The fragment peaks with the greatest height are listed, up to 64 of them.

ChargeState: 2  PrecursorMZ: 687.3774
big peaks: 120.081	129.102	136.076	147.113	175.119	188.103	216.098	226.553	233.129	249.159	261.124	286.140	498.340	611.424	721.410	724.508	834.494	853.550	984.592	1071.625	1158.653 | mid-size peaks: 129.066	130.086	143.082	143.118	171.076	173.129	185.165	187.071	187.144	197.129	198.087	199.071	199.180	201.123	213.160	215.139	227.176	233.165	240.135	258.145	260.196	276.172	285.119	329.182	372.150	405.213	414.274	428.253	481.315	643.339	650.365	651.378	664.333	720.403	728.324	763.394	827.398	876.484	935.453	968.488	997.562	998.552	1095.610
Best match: NTSSMEIIPLLR (99%)
Modified residues: none
Elemental formula: C59H104N16O19S
Monoisotopic mass: 1372.7384 Da
Intensity explained: 36%
Cleavages seen: 8 of 11
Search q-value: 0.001
Protein: Helicase, type I site-specific restriction-modification system restriction subunit (Ferpe_0569, H9UB10)
Residues: 13-24
Precursor neutral mass: 1372.740 Da
Order not shown by the fragments: N1-T2, P9-L11
Marked peaks: y1+ +R at 175.119; y4+ +PLL at 498.340; y5+ +I at 611.424; y6+ +I at 724.508; y7+ +E at 853.550; y8+ +M at 984.592; y9+ +S at 1071.625; y10+ +S at 1158.653; b2+ +NT at 216.098; y4-NH3+ at 481.315; b2-H2O+ at 198.087; b2-NH3+ at 199.071; b3-H2O+ at 285.119; b4-H2O+ at 372.150; a2+ at 188.103

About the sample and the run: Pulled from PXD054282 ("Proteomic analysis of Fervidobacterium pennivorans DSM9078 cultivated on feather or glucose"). The origin of the sample is Fervidobacterium pennivorans DSM 9078. The sample: strain: DSM 9078; genome: CP003260. Protease used: trypsin. Measurements were performed with Orbitrap Exploris 480 as the instrument.